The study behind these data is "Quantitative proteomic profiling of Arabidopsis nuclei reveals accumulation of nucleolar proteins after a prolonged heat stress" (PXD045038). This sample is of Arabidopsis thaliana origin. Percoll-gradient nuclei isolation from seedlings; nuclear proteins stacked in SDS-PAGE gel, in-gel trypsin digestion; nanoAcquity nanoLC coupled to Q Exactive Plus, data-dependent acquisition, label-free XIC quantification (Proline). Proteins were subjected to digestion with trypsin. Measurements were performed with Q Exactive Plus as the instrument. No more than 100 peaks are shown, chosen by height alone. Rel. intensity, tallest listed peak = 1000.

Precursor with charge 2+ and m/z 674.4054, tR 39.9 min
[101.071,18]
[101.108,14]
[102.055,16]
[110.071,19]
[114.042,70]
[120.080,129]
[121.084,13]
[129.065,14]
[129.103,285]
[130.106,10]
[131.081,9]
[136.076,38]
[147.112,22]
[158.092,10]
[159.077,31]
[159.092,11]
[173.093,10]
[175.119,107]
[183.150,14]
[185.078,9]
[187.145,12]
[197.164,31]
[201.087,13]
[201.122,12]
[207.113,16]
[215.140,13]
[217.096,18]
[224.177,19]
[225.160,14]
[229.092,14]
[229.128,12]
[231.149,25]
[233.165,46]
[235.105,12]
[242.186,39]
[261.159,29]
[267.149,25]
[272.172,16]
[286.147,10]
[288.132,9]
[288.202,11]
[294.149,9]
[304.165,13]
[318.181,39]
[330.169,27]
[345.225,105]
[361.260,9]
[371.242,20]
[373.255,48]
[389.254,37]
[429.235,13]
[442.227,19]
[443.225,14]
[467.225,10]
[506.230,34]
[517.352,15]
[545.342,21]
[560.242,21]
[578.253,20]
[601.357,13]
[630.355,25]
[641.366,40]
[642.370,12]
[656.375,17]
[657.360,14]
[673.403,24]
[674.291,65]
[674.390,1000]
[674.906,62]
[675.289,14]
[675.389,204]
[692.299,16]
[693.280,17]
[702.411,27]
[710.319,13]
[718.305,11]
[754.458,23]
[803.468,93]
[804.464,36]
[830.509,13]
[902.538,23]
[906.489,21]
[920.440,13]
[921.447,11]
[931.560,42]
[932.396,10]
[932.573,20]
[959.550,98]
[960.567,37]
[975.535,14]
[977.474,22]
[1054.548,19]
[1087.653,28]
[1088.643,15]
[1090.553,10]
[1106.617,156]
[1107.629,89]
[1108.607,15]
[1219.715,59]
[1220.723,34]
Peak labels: 1106.617 = y10+, 120.080 = imm. F, 175.119 = y1+, 959.550 = y9+, 803.468 = y7+, 1107.629 = y10+ M+1, 1219.715 = y11+, 373.255 = y3+, 318.181 = int. LFG, 242.186 = b2+, 389.254 = b3+, 804.464 = y7+ M+1, 1220.723 = y11+ M+1, 702.411 = y6+, 902.538 = y8+, 545.342 = b5+, 371.242 = b3-H2O+, 224.177 = b2-H2O+, 517.352 = a5+, 101.108 = a1+, 975.535 = b9+, 225.160 = b2-NH3+, 601.357 = y5+, 304.165 = int. FGV, 429.235 = int. TLDV, 121.084 = imm. F M+1, 158.092 = y1-NH3+, 361.260 = a3+
Shortlist:
* KLFGVTTLDVVR (high)
Monoisotopic mass: 1346.7922 Da | Backbone bonds with an ion: 9 of 11 | Measured neutral mass: 1346.796 Da